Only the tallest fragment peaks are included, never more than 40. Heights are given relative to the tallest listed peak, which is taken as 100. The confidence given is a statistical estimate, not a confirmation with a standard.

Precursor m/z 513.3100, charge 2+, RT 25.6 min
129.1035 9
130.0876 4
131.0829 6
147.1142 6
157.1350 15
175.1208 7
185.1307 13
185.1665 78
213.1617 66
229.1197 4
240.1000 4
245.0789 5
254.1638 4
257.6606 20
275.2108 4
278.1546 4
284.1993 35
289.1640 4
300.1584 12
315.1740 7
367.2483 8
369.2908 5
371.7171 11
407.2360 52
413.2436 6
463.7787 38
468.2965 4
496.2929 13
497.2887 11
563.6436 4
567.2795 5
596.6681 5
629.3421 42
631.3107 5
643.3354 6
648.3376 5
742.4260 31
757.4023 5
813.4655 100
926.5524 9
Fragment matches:
175.1208: y1 +R
289.1640: y2 +N
257.6606: y4(2+) +PK
629.3421: y5 +D
315.1740: y5(2+)
742.4260: y6 +I
371.7171: y6(2+)
813.4655: y7 +A
407.2360: y7(2+)
926.5524: y8 +L
463.7787: y8(2+)
213.1617: b2 +VL
284.1993: b3 +A
497.2887: y4-NH3
185.1665: a2
157.1350: internal-LA-CO
185.1307: internal-LA
229.1197: internal-ID
300.1584: internal-AID
413.2436: internal-LAID
Matches:
  VLAIDPKNR - strong
Formula: C45H80N14O13 | Precursor error: +2.5 ppm | Share of listed intensity explained: 84% | Backbone bonds with an ion: 7 of 8 | Species: Homo sapiens | Measured neutral mass: 1024.605 Da | Order taken from the database: P6-K7

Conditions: The sample is from Homo sapiens. Protease used: trypsin. Fragmentation was done with HCD.